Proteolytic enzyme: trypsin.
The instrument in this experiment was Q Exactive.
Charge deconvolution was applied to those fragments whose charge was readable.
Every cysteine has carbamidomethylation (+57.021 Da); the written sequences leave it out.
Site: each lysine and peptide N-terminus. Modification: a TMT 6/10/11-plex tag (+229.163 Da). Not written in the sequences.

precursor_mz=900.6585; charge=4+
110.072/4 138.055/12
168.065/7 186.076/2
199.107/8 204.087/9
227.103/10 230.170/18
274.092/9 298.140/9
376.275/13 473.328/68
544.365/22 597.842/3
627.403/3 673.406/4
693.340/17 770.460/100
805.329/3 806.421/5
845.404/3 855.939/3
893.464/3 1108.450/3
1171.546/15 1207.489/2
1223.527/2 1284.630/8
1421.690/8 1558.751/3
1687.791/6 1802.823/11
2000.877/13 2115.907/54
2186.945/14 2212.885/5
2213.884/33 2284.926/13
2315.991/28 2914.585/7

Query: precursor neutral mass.
3598.605 Da; that is (m/z − 1.00728) times 4.

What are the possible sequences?
EYGNISYDLHHEDS(ph)EDAEETSVPEAPK
How sure: probable, 90%
Lower-ranked matches: none close

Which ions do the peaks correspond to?
ion	m/z
y1	376.275
y2	473.328
y3	544.365
y4	673.406
y5	770.460
y18	2315.991
b4	693.340
b5	806.421
b6	893.464
b8	1171.546
b9	1284.630
b10	1421.690
b11	1558.751
b12	1687.791
b13	1802.823
b16	2213.884
b17	2284.926
b18 2+	1207.489
b18 3+	805.329
b15-H3PO4	2000.877
b16-H3PO4	2115.907
b17-H3PO4	2186.945
int PE-CO	199.107
int PE	227.103
int PEA	298.140
Imm-H	110.072
intact tag	230.170